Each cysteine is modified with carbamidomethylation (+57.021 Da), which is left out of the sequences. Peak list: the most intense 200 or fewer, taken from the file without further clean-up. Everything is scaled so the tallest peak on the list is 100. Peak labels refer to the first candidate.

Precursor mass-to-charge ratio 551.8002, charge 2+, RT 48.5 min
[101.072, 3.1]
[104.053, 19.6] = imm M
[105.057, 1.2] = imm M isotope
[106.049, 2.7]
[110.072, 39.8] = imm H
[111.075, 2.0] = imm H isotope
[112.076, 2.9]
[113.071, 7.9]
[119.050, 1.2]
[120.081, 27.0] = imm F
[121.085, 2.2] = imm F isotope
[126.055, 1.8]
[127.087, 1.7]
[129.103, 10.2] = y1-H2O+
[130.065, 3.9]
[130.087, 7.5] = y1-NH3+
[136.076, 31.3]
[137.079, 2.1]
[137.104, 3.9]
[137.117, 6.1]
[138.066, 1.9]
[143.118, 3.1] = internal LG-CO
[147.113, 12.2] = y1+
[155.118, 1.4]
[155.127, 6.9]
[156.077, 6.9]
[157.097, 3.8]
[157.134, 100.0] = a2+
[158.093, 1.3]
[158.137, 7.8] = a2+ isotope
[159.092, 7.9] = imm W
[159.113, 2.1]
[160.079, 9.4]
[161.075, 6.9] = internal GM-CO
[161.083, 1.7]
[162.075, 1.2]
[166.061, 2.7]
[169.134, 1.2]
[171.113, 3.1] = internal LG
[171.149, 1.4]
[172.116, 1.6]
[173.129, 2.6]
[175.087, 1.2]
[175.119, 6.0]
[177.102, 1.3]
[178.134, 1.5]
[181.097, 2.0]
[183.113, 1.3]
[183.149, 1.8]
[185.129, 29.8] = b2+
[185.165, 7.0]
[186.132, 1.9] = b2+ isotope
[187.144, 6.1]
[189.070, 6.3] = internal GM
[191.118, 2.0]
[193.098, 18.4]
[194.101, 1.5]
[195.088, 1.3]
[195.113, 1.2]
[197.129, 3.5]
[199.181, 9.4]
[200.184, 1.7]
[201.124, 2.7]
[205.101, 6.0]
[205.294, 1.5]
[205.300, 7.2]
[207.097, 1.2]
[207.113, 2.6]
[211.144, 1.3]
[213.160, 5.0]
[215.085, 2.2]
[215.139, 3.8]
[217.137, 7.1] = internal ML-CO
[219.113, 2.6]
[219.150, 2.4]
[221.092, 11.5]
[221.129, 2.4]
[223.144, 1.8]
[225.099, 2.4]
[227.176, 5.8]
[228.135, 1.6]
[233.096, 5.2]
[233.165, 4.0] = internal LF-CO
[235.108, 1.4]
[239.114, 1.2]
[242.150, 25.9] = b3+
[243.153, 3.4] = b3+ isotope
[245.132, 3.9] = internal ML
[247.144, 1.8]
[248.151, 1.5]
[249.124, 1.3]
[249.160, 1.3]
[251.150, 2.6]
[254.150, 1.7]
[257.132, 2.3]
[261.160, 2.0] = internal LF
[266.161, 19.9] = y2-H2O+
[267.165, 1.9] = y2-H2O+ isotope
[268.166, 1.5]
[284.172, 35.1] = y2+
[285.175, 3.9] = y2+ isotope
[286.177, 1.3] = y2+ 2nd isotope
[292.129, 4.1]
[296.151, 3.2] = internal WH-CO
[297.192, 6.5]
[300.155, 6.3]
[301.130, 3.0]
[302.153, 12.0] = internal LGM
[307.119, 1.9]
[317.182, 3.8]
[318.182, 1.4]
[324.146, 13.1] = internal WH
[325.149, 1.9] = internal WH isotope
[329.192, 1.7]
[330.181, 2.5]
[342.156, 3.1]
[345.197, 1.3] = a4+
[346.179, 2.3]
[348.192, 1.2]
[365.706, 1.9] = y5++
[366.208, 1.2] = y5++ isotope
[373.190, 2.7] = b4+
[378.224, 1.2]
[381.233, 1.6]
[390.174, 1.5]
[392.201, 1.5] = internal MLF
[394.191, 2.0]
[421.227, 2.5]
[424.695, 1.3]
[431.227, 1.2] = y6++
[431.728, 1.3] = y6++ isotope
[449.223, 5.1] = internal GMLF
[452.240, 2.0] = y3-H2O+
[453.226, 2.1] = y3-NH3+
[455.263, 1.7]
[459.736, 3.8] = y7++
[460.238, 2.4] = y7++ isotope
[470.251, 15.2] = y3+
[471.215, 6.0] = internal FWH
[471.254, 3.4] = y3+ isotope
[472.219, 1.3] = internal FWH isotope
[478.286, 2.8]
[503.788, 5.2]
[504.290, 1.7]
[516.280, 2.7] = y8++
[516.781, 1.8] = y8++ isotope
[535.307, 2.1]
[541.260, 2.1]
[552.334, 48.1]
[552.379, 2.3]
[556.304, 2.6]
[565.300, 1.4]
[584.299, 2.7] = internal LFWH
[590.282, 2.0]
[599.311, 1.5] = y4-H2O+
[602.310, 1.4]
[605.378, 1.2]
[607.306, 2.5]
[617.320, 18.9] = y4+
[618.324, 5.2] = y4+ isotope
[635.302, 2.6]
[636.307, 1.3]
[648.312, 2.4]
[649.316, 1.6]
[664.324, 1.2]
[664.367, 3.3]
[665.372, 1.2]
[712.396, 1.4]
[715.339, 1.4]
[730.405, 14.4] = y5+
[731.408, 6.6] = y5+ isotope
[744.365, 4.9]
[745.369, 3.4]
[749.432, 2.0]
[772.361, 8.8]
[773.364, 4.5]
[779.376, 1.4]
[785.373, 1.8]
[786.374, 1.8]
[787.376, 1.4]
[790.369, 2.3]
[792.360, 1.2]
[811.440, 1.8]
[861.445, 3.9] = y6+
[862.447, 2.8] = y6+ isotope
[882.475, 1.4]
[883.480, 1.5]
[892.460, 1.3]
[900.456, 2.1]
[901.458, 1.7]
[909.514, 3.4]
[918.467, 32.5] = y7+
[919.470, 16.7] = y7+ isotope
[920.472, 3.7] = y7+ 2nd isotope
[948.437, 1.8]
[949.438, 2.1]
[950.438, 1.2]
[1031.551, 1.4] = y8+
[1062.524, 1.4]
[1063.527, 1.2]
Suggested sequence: ALGMLFWHK (prob. 90%)
Modifications: none
Calculated monoisotopic mass: 1101.5794 Da
Explained intensity: 56%

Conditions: The material is from Homo sapiens. Experimental condition: strain: HEK293; material: cells; method: SILAC labelling; fraction: 13. The data were collected using HCD fragmentation.